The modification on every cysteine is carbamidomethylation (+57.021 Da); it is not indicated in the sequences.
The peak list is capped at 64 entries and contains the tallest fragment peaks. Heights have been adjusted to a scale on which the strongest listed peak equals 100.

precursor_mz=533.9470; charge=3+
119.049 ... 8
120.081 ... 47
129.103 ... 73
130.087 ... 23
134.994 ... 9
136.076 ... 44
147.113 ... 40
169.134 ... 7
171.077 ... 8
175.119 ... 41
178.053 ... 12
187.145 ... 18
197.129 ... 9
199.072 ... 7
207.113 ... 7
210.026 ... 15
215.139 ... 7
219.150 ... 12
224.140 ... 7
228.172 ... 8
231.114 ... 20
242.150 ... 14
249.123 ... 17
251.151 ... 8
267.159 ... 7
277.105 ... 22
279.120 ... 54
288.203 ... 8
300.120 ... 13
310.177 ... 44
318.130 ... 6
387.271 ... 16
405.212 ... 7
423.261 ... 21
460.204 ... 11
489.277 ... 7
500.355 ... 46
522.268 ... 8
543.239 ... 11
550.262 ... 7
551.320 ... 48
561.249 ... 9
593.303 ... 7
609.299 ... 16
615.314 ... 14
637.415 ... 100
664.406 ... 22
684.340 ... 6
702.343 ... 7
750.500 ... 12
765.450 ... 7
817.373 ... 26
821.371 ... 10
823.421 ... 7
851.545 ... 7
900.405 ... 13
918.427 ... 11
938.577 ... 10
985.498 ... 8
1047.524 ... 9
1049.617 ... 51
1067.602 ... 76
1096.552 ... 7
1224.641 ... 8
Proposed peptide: EFVKESDTIQLYK (confidence 0.99)
Modifications: none
Molecular formula: C73H114N16O24
Precursor error: -0.0 ppm
Backbone bonds with an ion: 8 of 12
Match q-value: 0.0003
Source protein: Exportin-1 (CRM1, P30822)
Residues: 454-466
Observed mass: 1598.819 Da
Peak assignments: immonium F = 120.081, y1-H2O = 129.103, y1-NH3 = 130.087, immonium Y = 136.076, y1 = 147.113, a2 = 249.123, y2 = 310.177, QLY internal = 405.212, y3 = 423.261, b8-NH3^2+ = 460.204, y4 = 551.320, b5-H2O = 615.314, y5 = 664.406, b6-H2O = 702.343, y6 = 765.450, b7-H2O = 817.373, b8-H2O = 918.427, y9 = 1096.552, y10 = 1224.641

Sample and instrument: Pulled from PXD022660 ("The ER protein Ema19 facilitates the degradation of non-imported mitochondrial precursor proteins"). The study's record names Chlamydomonas reinhardtii and Saccharomyces cerevisiae. Experimental condition: material: cell lysate; medium: full medium with 2% glucose; extract: GFP-Trap co-immunoprecipitation, on-bead tryptic digest. The digest was prepared with trypsin. MS used: Q Exactive HF. The software merged each recognised isotope cluster into one peak at charge 1.